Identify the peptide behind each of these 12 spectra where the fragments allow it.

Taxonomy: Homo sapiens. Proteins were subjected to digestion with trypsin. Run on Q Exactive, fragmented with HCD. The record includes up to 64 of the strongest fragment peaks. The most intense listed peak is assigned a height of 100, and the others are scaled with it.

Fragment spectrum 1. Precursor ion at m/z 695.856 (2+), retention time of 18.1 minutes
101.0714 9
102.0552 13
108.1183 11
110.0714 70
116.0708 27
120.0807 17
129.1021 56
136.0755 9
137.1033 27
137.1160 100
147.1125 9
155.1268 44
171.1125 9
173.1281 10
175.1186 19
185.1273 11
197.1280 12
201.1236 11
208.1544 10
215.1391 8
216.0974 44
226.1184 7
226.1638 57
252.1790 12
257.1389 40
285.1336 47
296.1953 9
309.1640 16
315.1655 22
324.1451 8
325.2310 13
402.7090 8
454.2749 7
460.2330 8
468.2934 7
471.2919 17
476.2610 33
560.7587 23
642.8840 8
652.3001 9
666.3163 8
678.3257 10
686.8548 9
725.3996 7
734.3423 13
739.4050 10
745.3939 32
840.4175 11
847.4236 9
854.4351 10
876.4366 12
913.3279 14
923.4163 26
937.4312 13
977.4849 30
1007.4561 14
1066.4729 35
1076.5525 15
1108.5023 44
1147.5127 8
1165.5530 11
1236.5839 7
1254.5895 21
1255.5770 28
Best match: KPVEN[Deamidated]RM[Oxidation]KEDK
Probability correct: 30%
Not ruled out: nothing close
Peak annotations:
101.0714 9 none
102.0552 13 E immonium
108.1183 11 none
110.0714 70 none
116.0708 27 none
120.0807 17 none
129.1021 56 y1-H2O
136.0755 9 none
137.1033 27 none
137.1160 100 none
147.1125 9 y1
155.1268 44 none
171.1125 9 none
173.1281 10 none
175.1186 19 none
185.1273 11 none
197.1280 12 none
201.1236 11 none
208.1544 10 none
215.1391 8 none
216.0974 44 none
226.1184 7 none
226.1638 57 none
252.1790 12 none
257.1389 40 none
285.1336 47 none
296.1953 9 none
309.1640 16 none
315.1655 22 none
324.1451 8 none
325.2310 13 none
402.7090 8 y6-H2O(2+)
454.2749 7 b4
460.2330 8 none
468.2934 7 none
471.2919 17 none
476.2610 33 none
560.7587 23 none
642.8840 8 none
652.3001 9 none
666.3163 8 y5
678.3257 10 none
686.8548 9 prec-H2O(2+)
725.3996 7 b6
734.3423 13 none
739.4050 10 none
745.3939 32 none
840.4175 11 none
847.4236 9 none
854.4351 10 b7-H2O
876.4366 12 none
913.3279 14 none
923.4163 26 none
937.4312 13 y7
977.4849 30 none
1007.4561 14 none
1066.4729 35 y8
1076.5525 15 none
1108.5023 44 none
1147.5127 8 none
1165.5530 11 y9
1236.5839 7 none
1254.5895 21 none
1255.5770 28 none

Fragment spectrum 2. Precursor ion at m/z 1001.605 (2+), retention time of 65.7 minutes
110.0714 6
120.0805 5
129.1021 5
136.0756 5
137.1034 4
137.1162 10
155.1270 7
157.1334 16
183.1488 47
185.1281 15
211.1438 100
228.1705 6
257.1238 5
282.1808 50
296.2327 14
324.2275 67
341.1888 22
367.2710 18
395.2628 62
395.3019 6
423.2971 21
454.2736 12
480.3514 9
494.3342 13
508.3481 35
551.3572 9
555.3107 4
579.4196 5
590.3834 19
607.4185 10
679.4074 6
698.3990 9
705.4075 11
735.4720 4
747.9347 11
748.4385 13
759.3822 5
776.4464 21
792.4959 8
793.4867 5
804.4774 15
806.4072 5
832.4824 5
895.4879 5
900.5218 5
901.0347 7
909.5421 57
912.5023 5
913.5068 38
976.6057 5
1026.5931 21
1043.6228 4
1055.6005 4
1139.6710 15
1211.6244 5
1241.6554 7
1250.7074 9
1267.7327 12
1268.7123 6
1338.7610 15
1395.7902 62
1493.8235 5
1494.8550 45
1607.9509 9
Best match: ALPLIVGAQLIHADK[Label:13C(6)15N(2)]LGEK[Label:13C(6)15N(2)]
Probability correct: 99%
Not ruled out: nothing close
Mods: a heavy SILAC label on K15 and a heavy SILAC label on K19
Residues whose order the peaks leave open: A1-L2, G17-E18
Peak annotations:
110.0714 6 H immonium
120.0805 5 none
129.1021 5 none
136.0756 5 none
137.1034 4 none
137.1162 10 y1-H2O
155.1270 7 y1
157.1334 16 a2
183.1488 47 internal LP-CO
185.1281 15 b2
211.1438 100 internal LP
228.1705 6 none
257.1238 5 internal GAQ
282.1808 50 b3
296.2327 14 none
324.2275 67 internal LPL
341.1888 22 y3
367.2710 18 a4
395.2628 62 b4
395.3019 6 none
423.2971 21 internal PLIV
454.2736 12 y4
480.3514 9 a5
494.3342 13 none
508.3481 35 b5
551.3572 9 internal PLIVGA
555.3107 4 none
579.4196 5 a6
590.3834 19 y5
607.4185 10 b6
679.4074 6 none
698.3990 9 y13(2+)
705.4075 11 y6
735.4720 4 b8
747.9347 11 y14(2+)
748.4385 13 y14(2+) iso1
759.3822 5 none
776.4464 21 y7
792.4959 8 none
793.4867 5 none
804.4774 15 y15(2+)
806.4072 5 none
832.4824 5 none
895.4879 5 y8-H2O
900.5218 5 none
901.0347 7 y17-NH3(2+)
909.5421 57 y17(2+)
912.5023 5 none
913.5068 38 y8
976.6057 5 b10
1026.5931 21 y9
1043.6228 4 none
1055.6005 4 none
1139.6710 15 y10
1211.6244 5 none
1241.6554 7 none
1250.7074 9 y11-NH3
1267.7327 12 y11
1268.7123 6 none
1338.7610 15 y12
1395.7902 62 y13
1493.8235 5 none
1494.8550 45 y14
1607.9509 9 y15

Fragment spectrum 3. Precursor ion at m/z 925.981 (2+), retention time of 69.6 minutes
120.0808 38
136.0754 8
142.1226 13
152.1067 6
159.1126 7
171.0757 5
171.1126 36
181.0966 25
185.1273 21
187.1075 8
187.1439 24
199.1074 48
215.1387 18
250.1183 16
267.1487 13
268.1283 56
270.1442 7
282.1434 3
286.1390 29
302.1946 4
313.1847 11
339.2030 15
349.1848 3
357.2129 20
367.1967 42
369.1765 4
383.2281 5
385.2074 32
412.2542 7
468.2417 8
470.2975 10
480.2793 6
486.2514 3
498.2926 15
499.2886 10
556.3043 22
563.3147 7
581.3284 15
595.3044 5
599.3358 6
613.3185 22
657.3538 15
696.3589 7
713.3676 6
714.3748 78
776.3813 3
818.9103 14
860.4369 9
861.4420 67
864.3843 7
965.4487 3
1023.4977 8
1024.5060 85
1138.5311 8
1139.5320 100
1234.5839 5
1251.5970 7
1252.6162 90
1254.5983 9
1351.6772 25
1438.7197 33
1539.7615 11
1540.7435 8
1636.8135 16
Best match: LTPTSVLDYFGTGSVQR[Label:13C(6)15N(4)]
Probability correct: 99%
Not ruled out: nothing close
Mods: a heavy SILAC label on R17
Residues whose order the peaks leave open: L1-T2
Peak annotations:
120.0808 38 F immonium
136.0754 8 Y immonium
142.1226 13 none
152.1067 6 none
159.1126 7 internal SV-CO
171.0757 5 none
171.1126 36 internal TP-CO
181.0966 25 internal TP-H2O
185.1273 21 y1
187.1075 8 internal SV
187.1439 24 a2
199.1074 48 internal TP
215.1387 18 b2
250.1183 16 none
267.1487 13 none
268.1283 56 internal PTS-H2O
270.1442 7 none
282.1434 3 none
286.1390 29 internal PTS
302.1946 4 none
313.1847 11 y2
339.2030 15 none
349.1848 3 none
357.2129 20 none
367.1967 42 none
369.1765 4 none
383.2281 5 none
385.2074 32 internal PTSV
412.2542 7 y3
468.2417 8 none
470.2975 10 none
480.2793 6 none
486.2514 3 none
498.2926 15 internal PTSVL
499.2886 10 y4
556.3043 22 y5
563.3147 7 none
581.3284 15 b6-H2O
595.3044 5 none
599.3358 6 b6
613.3185 22 internal PTSVLD
657.3538 15 y6
696.3589 7 y7-H2O
713.3676 6 none
714.3748 78 y7
776.3813 3 none
818.9103 14 y15(2+)
860.4369 9 y16-H2O(2+)
861.4420 67 y8
864.3843 7 none
965.4487 3 none
1023.4977 8 none
1024.5060 85 y9
1138.5311 8 none
1139.5320 100 y10
1234.5839 5 none
1251.5970 7 none
1252.6162 90 y11
1254.5983 9 none
1351.6772 25 y12
1438.7197 33 y13
1539.7615 11 y14
1540.7435 8 none
1636.8135 16 y15

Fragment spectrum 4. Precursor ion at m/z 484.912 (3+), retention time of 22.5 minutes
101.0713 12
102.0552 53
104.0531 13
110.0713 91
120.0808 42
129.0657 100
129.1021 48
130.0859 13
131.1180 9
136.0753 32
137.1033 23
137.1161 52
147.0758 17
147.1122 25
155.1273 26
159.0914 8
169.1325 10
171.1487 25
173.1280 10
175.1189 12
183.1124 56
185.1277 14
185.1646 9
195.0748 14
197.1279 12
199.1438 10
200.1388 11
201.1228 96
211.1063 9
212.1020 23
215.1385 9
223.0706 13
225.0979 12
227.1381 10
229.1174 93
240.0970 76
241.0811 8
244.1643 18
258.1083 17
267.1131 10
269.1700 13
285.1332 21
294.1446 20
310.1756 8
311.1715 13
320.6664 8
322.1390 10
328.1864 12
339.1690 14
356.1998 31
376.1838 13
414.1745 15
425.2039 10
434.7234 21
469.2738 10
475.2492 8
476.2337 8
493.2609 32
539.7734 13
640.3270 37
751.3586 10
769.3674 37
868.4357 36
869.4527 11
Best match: EQVEVVEFHSNK[Label:13C(6)15N(2)]
Probability correct: 99%
Not ruled out: nothing close
Mods: a heavy SILAC label on K12
Residues whose order the peaks leave open: E1-Q2, V3-V5
Peak annotations:
101.0713 12 Q immonium
102.0552 53 a1
104.0531 13 none
110.0713 91 H immonium
120.0808 42 F immonium
129.0657 100 none
129.1021 48 none
130.0859 13 none
131.1180 9 none
136.0753 32 none
137.1033 23 none
137.1161 52 y1-H2O
147.0758 17 none
147.1122 25 none
155.1273 26 y1
159.0914 8 none
169.1325 10 none
171.1487 25 none
173.1280 10 none
175.1189 12 none
183.1124 56 none
185.1277 14 none
185.1646 9 none
195.0748 14 none
197.1279 12 none
199.1438 10 none
200.1388 11 none
201.1228 96 none
211.1063 9 none
212.1020 23 none
215.1385 9 none
223.0706 13 none
225.0979 12 none
227.1381 10 none
229.1174 93 none
240.0970 76 b2-H2O
241.0811 8 b2-NH3
244.1643 18 none
258.1083 17 b2
267.1131 10 none
269.1700 13 y2
285.1332 21 none
294.1446 20 none
310.1756 8 internal VEV-H2O
311.1715 13 none
320.6664 8 y5(2+)
322.1390 10 none
328.1864 12 internal VEV
339.1690 14 b3-H2O
356.1998 31 y3
376.1838 13 y6-H2O(2+)
414.1745 15 internal EFH
425.2039 10 none
434.7234 21 y7(2+)
469.2738 10 none
475.2492 8 y4-H2O
476.2337 8 y4-NH3
493.2609 32 y4
539.7734 13 y9-H2O(2+)
640.3270 37 y5
751.3586 10 y6-H2O
769.3674 37 y6
868.4357 36 y7
869.4527 11 none

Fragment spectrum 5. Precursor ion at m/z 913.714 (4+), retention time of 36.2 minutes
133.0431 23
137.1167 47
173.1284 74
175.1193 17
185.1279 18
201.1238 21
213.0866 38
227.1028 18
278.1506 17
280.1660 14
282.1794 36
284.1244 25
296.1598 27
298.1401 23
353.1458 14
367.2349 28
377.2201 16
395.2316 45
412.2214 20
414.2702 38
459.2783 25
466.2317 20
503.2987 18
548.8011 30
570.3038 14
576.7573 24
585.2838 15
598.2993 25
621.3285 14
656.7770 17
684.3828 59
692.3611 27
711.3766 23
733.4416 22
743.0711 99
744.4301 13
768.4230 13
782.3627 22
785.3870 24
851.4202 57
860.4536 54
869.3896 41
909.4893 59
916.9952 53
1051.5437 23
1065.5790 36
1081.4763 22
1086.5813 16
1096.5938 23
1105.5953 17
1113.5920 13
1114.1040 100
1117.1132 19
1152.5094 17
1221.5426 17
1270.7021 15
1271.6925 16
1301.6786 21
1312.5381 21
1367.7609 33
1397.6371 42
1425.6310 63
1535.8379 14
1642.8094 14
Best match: VSR[Label:13C(6)15N(4)]GDQESPDAC[Carbamidomethyl]LPPTVPEAPAPPQK[Label:13C(6)15N(2)]PLNSQSQK[Label:13C(6)15N(2)]
Probability correct: 90%
Not ruled out: nothing close
Mods: a heavy SILAC label on R3, carbamidomethylation on C12, a heavy SILAC label on K26 and a heavy SILAC label on K34
Residues whose order the peaks leave open: V1-E7, P9-D10, P15-V17, P18-A20, P21-A22, P24-K26, P27-K34
Peak annotations:
133.0431 23 C(cam) immonium
137.1167 47 y1-H2O
173.1284 74 none
175.1193 17 none
185.1279 18 none
201.1238 21 none
213.0866 38 none
227.1028 18 none
278.1506 17 internal PPT-H2O
280.1660 14 none
282.1794 36 none
284.1244 25 internal PDA
296.1598 27 internal PPT
298.1401 23 internal PEA
353.1458 14 none
367.2349 28 none
377.2201 16 none
395.2316 45 none
412.2214 20 internal PLNS
414.2702 38 none
459.2783 25 internal PPQK[Label:13C(6)15N(2)]
466.2317 20 internal PEAPA
503.2987 18 none
548.8011 30 none
570.3038 14 none
576.7573 24 b11(2+)
585.2838 15 none
598.2993 25 none
621.3285 14 none
656.7770 17 b12(2+)
684.3828 59 y12(2+)
692.3611 27 none
711.3766 23 y13-NH3(2+)
733.4416 22 none
743.0711 99 y21(3+)
744.4301 13 none
768.4230 13 y14(2+)
782.3627 22 b7
785.3870 24 none
851.4202 57 none
860.4536 54 none
869.3896 41 b8
909.4893 59 y8
916.9952 53 y17(2+)
1051.5437 23 none
1065.5790 36 y20(2+)
1081.4763 22 b10
1086.5813 16 none
1096.5938 23 none
1105.5953 17 y21-NH3(2+)
1113.5920 13 none
1114.1040 100 y21(2+)
1117.1132 19 none
1152.5094 17 b11
1221.5426 17 none
1270.7021 15 y11
1271.6925 16 none
1301.6786 21 none
1312.5381 21 b12
1367.7609 33 y12
1397.6371 42 a13
1425.6310 63 b13
1535.8379 14 y14
1642.8094 14 none

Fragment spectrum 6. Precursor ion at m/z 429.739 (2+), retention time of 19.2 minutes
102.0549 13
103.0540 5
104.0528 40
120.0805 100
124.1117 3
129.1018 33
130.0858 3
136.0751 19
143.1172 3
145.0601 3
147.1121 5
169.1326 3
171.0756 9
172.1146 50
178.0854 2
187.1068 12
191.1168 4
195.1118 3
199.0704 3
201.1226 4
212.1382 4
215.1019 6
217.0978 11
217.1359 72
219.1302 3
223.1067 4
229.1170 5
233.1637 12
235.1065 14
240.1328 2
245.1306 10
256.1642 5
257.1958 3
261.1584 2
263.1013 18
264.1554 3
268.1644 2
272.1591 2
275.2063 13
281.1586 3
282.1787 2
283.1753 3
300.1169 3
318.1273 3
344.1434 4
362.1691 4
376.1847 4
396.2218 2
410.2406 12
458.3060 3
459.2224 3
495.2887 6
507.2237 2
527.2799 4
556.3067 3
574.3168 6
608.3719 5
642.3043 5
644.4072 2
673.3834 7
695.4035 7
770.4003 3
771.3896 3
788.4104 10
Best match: YSIVNPR[Label:13C(6)15N(4)]
Probability correct: 85%
Not ruled out: nothing close
Mods: a heavy SILAC label on R7
Residues whose order the peaks leave open: P6-R7
Peak annotations:
102.0549 13 none
103.0540 5 none
104.0528 40 none
120.0805 100 none
124.1117 3 none
129.1018 33 none
130.0858 3 none
136.0751 19 Y immonium
143.1172 3 none
145.0601 3 none
147.1121 5 none
169.1326 3 none
171.0756 9 none
172.1146 50 none
178.0854 2 none
187.1068 12 none
191.1168 4 none
195.1118 3 none
199.0704 3 none
201.1226 4 none
212.1382 4 none
215.1019 6 none
217.0978 11 none
217.1359 72 none
219.1302 3 none
223.1067 4 a2
229.1170 5 none
233.1637 12 none
235.1065 14 none
240.1328 2 none
245.1306 10 none
256.1642 5 none
257.1958 3 none
261.1584 2 none
263.1013 18 none
264.1554 3 none
268.1644 2 none
272.1591 2 none
275.2063 13 none
281.1586 3 none
282.1787 2 y2
283.1753 3 none
300.1169 3 none
318.1273 3 none
344.1434 4 none
362.1691 4 none
376.1847 4 none
396.2218 2 y3
410.2406 12 none
458.3060 3 none
459.2224 3 none
495.2887 6 y4
507.2237 2 none
527.2799 4 none
556.3067 3 none
574.3168 6 none
608.3719 5 y5
642.3043 5 none
644.4072 2 none
673.3834 7 none
695.4035 7 y6
770.4003 3 none
771.3896 3 none
788.4104 10 none

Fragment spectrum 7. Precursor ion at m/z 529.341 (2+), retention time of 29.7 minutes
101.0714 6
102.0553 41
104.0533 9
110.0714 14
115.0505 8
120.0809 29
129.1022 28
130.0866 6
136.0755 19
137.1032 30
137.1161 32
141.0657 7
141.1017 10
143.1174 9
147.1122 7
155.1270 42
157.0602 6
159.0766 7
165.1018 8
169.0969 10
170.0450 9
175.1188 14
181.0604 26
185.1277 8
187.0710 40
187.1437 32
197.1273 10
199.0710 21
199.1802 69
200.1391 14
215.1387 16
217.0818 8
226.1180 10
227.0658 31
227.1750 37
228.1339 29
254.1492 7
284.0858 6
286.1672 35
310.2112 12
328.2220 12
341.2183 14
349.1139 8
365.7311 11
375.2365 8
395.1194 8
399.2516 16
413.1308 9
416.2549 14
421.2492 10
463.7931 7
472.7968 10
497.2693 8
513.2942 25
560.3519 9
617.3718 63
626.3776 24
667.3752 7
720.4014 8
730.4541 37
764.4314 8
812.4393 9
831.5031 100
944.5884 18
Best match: ILTLGK[Carbamidomethyl]LSR
Probability correct: 90%
Not ruled out: nothing close
Mods: carbamidomethylation on K6
Residues whose order the peaks leave open: L7-S8
Peak annotations:
101.0714 6 none
102.0553 41 none
104.0533 9 none
110.0714 14 none
115.0505 8 none
120.0809 29 none
129.1022 28 none
130.0866 6 none
136.0755 19 none
137.1032 30 none
137.1161 32 none
141.0657 7 none
141.1017 10 none
143.1174 9 none
147.1122 7 none
155.1270 42 none
157.0602 6 none
159.0766 7 none
165.1018 8 none
169.0969 10 none
170.0450 9 none
175.1188 14 y1
181.0604 26 none
185.1277 8 none
187.0710 40 none
187.1437 32 none
197.1273 10 none
199.0710 21 none
199.1802 69 a2
200.1391 14 none
215.1387 16 none
217.0818 8 none
226.1180 10 none
227.0658 31 none
227.1750 37 b2
228.1339 29 none
254.1492 7 none
284.0858 6 none
286.1672 35 none
310.2112 12 b3-H2O
328.2220 12 b3
341.2183 14 none
349.1139 8 none
365.7311 11 y6(2+)
375.2365 8 y3
395.1194 8 none
399.2516 16 none
413.1308 9 none
416.2549 14 y7(2+)
421.2492 10 none
463.7931 7 y8-H2O(2+)
472.7968 10 y8(2+)
497.2693 8 none
513.2942 25 none
560.3519 9 y4
617.3718 63 y5
626.3776 24 none
667.3752 7 none
720.4014 8 none
730.4541 37 y6
764.4314 8 none
812.4393 9 none
831.5031 100 y7
944.5884 18 y8

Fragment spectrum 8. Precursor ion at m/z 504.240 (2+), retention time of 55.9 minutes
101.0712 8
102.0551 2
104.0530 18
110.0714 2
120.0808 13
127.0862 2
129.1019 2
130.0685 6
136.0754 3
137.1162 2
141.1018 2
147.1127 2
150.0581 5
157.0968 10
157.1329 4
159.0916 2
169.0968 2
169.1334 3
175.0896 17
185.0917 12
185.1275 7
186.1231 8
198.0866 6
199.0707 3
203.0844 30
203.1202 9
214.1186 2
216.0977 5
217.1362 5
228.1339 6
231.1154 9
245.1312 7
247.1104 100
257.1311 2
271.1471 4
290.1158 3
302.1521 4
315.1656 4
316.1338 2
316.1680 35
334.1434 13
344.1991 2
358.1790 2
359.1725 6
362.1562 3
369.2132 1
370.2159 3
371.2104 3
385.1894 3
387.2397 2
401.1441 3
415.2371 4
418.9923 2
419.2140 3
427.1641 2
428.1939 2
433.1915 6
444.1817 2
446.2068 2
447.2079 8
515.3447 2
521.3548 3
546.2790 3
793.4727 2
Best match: MAIMVQSPM
Probability correct: 99%
Not ruled out: nothing close
Mods: none
Termini: one end was not made by the enzyme
Residues whose order the peaks leave open: M1-A2
Peak annotations:
101.0712 8 Q immonium
102.0551 2 none
104.0530 18 M immonium
110.0714 2 none
120.0808 13 none
127.0862 2 none
129.1019 2 none
130.0685 6 none
136.0754 3 none
137.1162 2 none
141.1018 2 none
147.1127 2 none
150.0581 5 y1
157.0968 10 internal SP-CO
157.1329 4 internal AI-CO
159.0916 2 none
169.0968 2 none
169.1334 3 none
175.0896 17 a2
185.0917 12 internal SP
185.1275 7 internal AI
186.1231 8 none
198.0866 6 internal QS-H2O
199.0707 3 none
203.0844 30 b2
203.1202 9 internal MV-CO
214.1186 2 none
216.0977 5 internal QS
217.1362 5 internal IM-CO
228.1339 6 internal VQ
231.1154 9 internal MV
245.1312 7 internal IM
247.1104 100 y2
257.1311 2 none
271.1471 4 none
290.1158 3 none
302.1521 4 none
315.1656 4 internal VQS
316.1338 2 y3-H2O
316.1680 35 b3
334.1434 13 y3
344.1991 2 internal IMV
358.1790 2 none
359.1725 6 internal MVQ
362.1562 3 none
369.2132 1 none
370.2159 3 none
371.2104 3 none
385.1894 3 none
387.2397 2 none
401.1441 3 none
415.2371 4 internal AIMV
418.9923 2 none
419.2140 3 a4
427.1641 2 none
428.1939 2 none
433.1915 6 none
444.1817 2 none
446.2068 2 internal MVQS
447.2079 8 b4
515.3447 2 none
521.3548 3 none
546.2790 3 b5
793.4727 2 none

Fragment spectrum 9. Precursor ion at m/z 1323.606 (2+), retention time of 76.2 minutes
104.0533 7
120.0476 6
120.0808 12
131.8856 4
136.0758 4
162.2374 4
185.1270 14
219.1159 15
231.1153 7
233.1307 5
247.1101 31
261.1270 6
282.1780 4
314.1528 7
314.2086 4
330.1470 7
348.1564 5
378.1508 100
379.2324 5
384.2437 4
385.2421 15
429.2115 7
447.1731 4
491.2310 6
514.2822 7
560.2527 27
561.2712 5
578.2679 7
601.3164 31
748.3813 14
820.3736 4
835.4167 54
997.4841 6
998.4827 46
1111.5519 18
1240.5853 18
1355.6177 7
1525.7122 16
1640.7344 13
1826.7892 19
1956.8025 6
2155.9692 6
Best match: M[Oxidation]VMISLEGEDGLDEIYSFSESLR[Label:13C(6)15N(4)]
Probability correct: 65%
Not ruled out: MVM[Oxidation]ISLEGEDGLDEIYSFSESLR[Label:13C(6)15N(4)], probability 25%
Peak annotations for the leading candidate:
104.0533 7 M immonium
120.0476 6 a1
120.0808 12 F immonium
131.8856 4 none
136.0758 4 Y immonium
162.2374 4 none
185.1270 14 y1
219.1159 15 a2
231.1153 7 internal VM
233.1307 5 none
247.1101 31 b2
261.1270 6 none
282.1780 4 none
314.1528 7 b3-CH4SO
314.2086 4 internal ISL
330.1470 7 none
348.1564 5 none
378.1508 100 b3
379.2324 5 none
384.2437 4 none
385.2421 15 y3
429.2115 7 none
447.1731 4 none
491.2310 6 b4
514.2822 7 y4
560.2527 27 b5-H2O
561.2712 5 none
578.2679 7 b5
601.3164 31 y5
748.3813 14 y6
820.3736 4 b7
835.4167 54 y7
997.4841 6 none
998.4827 46 y8
1111.5519 18 y9
1240.5853 18 y10
1355.6177 7 y11
1525.7122 16 y13
1640.7344 13 y14
1826.7892 19 y16
1956.8025 6 none
2155.9692 6 y19

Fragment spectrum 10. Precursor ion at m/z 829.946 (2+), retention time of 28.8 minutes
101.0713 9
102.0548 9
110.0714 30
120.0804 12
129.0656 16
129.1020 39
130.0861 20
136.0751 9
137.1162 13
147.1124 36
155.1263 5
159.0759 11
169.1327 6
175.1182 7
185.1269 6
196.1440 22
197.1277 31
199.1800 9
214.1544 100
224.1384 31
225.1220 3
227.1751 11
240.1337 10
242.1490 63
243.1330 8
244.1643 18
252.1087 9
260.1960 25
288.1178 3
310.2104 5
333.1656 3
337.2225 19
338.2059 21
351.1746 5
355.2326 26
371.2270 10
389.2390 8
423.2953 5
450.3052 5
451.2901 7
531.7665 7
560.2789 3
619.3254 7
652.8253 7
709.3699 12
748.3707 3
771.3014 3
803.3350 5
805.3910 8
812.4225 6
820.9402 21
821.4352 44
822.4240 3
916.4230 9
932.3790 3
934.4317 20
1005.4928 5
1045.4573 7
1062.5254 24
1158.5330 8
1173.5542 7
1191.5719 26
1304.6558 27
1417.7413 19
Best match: QIILEKEE[Carbamidomethyl]TEELK
Probability correct: 50%
Not ruled out: QIILEKE[Carbamidomethyl]ETEELK, probability 20%
Peak annotations for the leading candidate:
101.0713 9 a1
102.0548 9 E immonium
110.0714 30 none
120.0804 12 none
129.0656 16 none
129.1020 39 y1-H2O
130.0861 20 y1-NH3
136.0751 9 none
137.1162 13 none
147.1124 36 y1
155.1263 5 none
159.0759 11 none
169.1327 6 none
175.1182 7 none
185.1269 6 none
196.1440 22 none
197.1277 31 none
199.1800 9 internal II-CO
214.1544 100 a2
224.1384 31 b2-H2O
225.1220 3 b2-NH3
227.1751 11 internal II
240.1337 10 none
242.1490 63 b2
243.1330 8 internal LE
244.1643 18 none
252.1087 9 none
260.1960 25 y2
288.1178 3 internal E[Carbamidomethyl]T
310.2104 5 none
333.1656 3 none
337.2225 19 b3-H2O
338.2059 21 b3-NH3
351.1746 5 none
355.2326 26 b3
371.2270 10 y3-H2O
389.2390 8 y3
423.2953 5 none
450.3052 5 b4-H2O
451.2901 7 b4-NH3
531.7665 7 y8(2+)
560.2789 3 none
619.3254 7 y5
652.8253 7 y10(2+)
709.3699 12 y11(2+)
748.3707 3 b12-NH3(2+)
771.3014 3 none
803.3350 5 none
805.3910 8 y6
812.4225 6 none
820.9402 21 prec-H2O(2+)
821.4352 44 prec-NH3(2+)
822.4240 3 none
916.4230 9 y7-H2O
932.3790 3 none
934.4317 20 y7
1005.4928 5 none
1045.4573 7 none
1062.5254 24 y8
1158.5330 8 none
1173.5542 7 y9-H2O
1191.5719 26 y9
1304.6558 27 y10
1417.7413 19 y11

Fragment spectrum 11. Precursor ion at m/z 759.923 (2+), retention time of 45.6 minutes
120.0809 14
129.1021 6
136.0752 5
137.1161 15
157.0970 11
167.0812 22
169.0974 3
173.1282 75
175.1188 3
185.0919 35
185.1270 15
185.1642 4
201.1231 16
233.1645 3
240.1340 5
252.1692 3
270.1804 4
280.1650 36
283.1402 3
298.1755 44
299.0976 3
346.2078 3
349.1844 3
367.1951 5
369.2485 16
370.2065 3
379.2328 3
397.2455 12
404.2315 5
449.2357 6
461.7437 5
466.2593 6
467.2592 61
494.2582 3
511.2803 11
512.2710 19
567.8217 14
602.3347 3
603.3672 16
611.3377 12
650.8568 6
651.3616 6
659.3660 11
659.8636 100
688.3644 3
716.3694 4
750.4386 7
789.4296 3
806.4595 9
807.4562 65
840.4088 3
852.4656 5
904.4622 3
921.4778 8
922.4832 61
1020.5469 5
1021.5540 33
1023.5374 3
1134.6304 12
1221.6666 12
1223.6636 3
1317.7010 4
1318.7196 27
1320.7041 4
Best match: SIPSLVDGFK[Label:13C(6)15N(2)]PGQR[Label:13C(6)15N(4)]
Probability correct: 99%
Not ruled out: nothing close
Mods: a heavy SILAC label on K10 and a heavy SILAC label on R14
Residues whose order the peaks leave open: S1-I2, G12-Q13
Peak annotations:
120.0809 14 F immonium
129.1021 6 none
136.0752 5 none
137.1161 15 none
157.0970 11 internal PS-CO
167.0812 22 internal PS-H2O
169.0974 3 none
173.1282 75 a2
175.1188 3 none
185.0919 35 internal PS
185.1270 15 y1
185.1642 4 none
201.1231 16 b2
233.1645 3 none
240.1340 5 none
252.1692 3 none
270.1804 4 a3
280.1650 36 b3-H2O
283.1402 3 internal PGQ
298.1755 44 b3
299.0976 3 none
346.2078 3 none
349.1844 3 none
367.1951 5 b4-H2O
369.2485 16 none
370.2065 3 y3
379.2328 3 none
397.2455 12 internal PSLV
404.2315 5 y7(2+)
449.2357 6 none
461.7437 5 y8(2+)
466.2593 6 none
467.2592 61 y4
494.2582 3 none
511.2803 11 y9(2+)
512.2710 19 internal PSLVD
567.8217 14 y10(2+)
602.3347 3 y11-H2O(2+)
603.3672 16 y5
611.3377 12 y11(2+)
650.8568 6 y12-H2O(2+)
651.3616 6 y12-H2O(2+) iso1
659.3660 11 none
659.8636 100 y12(2+)
688.3644 3 none
716.3694 4 none
750.4386 7 y6
789.4296 3 none
806.4595 9 none
807.4562 65 y7
840.4088 3 none
852.4656 5 none
904.4622 3 none
921.4778 8 none
922.4832 61 y8
1020.5469 5 none
1021.5540 33 y9
1023.5374 3 none
1134.6304 12 y10
1221.6666 12 y11
1223.6636 3 none
1317.7010 4 b13-NH3
1318.7196 27 y12
1320.7041 4 none

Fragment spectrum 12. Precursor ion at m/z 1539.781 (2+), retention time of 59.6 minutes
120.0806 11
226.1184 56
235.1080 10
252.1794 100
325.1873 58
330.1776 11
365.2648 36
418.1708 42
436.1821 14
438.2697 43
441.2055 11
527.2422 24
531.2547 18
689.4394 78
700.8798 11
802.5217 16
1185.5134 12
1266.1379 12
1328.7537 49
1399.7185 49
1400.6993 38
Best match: FSNSIPQSQTGNSETATPTNVDLPQVIPK[Label:13C(6)15N(2)]
Probability correct: 90%
Not ruled out: nothing close
Mods: a heavy SILAC label on K29
Residues whose order the peaks leave open: F1-S2, N3-S4, I5-T17, P18-D22, P24-V26, P28-K29
Peak annotations:
120.0806 11 F immonium
226.1184 56 internal PQ
235.1080 10 b2
252.1794 100 y2
325.1873 58 internal PQV
330.1776 11 none
365.2648 36 y3
418.1708 42 b4-H2O
436.1821 14 b4
438.2697 43 internal LPQV
441.2055 11 internal PQSQ
527.2422 24 internal PTNVD
531.2547 18 b5-H2O
689.4394 78 y6
700.8798 11 none
802.5217 16 y7
1185.5134 12 none
1266.1379 12 none
1328.7537 49 y12
1399.7185 49 none
1400.6993 38 none